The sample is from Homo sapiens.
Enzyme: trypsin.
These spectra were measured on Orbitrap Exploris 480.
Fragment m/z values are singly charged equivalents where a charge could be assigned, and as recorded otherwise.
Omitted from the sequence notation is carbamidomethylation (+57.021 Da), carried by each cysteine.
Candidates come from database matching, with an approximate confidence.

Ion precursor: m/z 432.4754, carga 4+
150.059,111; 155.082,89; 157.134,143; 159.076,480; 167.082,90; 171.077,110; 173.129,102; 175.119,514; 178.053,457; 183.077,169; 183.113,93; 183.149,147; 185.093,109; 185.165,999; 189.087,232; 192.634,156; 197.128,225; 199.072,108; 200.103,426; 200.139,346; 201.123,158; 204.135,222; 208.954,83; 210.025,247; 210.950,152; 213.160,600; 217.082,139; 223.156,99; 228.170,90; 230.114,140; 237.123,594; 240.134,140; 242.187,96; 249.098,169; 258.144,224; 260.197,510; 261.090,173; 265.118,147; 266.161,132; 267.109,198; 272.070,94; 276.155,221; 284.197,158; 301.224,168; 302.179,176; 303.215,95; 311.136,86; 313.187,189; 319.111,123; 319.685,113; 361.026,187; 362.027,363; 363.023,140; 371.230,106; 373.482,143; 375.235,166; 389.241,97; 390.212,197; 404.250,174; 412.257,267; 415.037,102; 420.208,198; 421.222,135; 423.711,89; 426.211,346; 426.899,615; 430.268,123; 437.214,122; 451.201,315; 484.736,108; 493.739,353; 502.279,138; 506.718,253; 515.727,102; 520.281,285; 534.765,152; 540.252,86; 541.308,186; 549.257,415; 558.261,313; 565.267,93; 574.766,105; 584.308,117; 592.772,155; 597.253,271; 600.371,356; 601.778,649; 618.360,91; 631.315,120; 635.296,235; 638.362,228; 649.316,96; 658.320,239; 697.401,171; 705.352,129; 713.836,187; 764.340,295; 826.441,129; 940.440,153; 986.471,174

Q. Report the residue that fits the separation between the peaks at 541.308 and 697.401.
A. A gap of 156.093 fits lysine (K) with formylation, residue mass 156.090.

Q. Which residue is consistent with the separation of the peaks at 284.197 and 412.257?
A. A gap of 128.060 fits glutamine (Q), residue mass 128.059.

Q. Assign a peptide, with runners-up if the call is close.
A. VIAQLSECEK[Formyl]HKEK (highly likely)

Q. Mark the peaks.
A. 276.155 -> y2; 404.250 -> y3; 541.308 -> y4; 697.401 -> y5; 826.441 -> y6; 986.471 -> y7; 493.739 -> y7(2+); 558.261 -> y8(2+); 601.778 -> y9(2+); 658.320 -> y10(2+); 213.160 -> b2; 284.197 -> b3; 412.257 -> b4; 258.144 -> y2-H2O; 484.736 -> y7-H2O(2+); 549.257 -> y8-H2O(2+); 592.772 -> y9-H2O(2+); 649.316 -> y10-H2O(2+); 713.836 -> y11-NH3(2+); 185.165 -> a2; 313.187 -> int(IAQ)

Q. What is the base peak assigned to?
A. Peak at m/z 185.165, assigned a2: the first 2 residues (VI), charge 1+, minus CO.

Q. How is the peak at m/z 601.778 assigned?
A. What appears at m/z 601.778 is y9(2+), namely the last 9 residues (SECEKHKEK), charge 2+.

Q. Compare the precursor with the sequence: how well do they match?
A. Against the calculated m/z of 432.4753, the error is +0.3 ppm.

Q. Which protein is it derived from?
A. DNA repair protein RAD50 (RAD50, Q92878), residues 983 to 996.